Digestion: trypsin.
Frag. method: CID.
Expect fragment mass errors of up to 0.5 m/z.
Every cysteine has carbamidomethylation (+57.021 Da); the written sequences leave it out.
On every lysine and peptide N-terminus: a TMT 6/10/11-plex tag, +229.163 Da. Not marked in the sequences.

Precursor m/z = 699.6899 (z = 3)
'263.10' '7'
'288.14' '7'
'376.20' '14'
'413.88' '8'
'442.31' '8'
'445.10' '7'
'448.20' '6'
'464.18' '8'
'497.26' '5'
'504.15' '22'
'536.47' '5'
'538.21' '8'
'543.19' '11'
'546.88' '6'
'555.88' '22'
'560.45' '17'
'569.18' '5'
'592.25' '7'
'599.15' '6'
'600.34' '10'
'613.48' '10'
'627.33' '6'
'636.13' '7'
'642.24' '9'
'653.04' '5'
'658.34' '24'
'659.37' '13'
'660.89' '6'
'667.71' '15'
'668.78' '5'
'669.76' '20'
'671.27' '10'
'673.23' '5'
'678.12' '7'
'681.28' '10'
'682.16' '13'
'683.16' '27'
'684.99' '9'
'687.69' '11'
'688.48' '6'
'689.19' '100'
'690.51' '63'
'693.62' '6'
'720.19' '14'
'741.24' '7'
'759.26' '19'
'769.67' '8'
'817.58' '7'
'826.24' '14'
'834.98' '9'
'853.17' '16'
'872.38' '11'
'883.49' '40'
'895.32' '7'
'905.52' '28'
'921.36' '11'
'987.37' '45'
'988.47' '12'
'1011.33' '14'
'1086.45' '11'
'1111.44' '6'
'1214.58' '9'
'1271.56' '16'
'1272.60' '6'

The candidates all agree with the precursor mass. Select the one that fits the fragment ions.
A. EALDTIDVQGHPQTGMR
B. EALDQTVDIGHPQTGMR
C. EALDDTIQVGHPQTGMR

(A)
The number of matched b and y ions is 21 for A, 15 for B and 15 for C.

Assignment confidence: 99%
Peak assignments:
442.31,y8²⁺
464.18,y4
497.26,y9-H2O²⁺
543.19,b3
555.88,y10²⁺
592.25,y5
613.48,y11²⁺
627.33,b10-H2O²⁺
636.13,b10²⁺
658.34,b4
659.37,b4 13C
660.89,y12-H2O²⁺
669.76,y12²⁺
671.27,y6-H2O
689.19,y6
693.62,parent-H2O³⁺
720.19,y13²⁺
741.24,b5-H2O
759.26,b5
817.58,b13²⁺
826.24,y7
872.38,b6
883.49,y8
987.37,b7
988.47,b7 13C
1011.33,y9
1086.45,b8
1214.58,b9
1271.56,b10
1272.60,b10 13C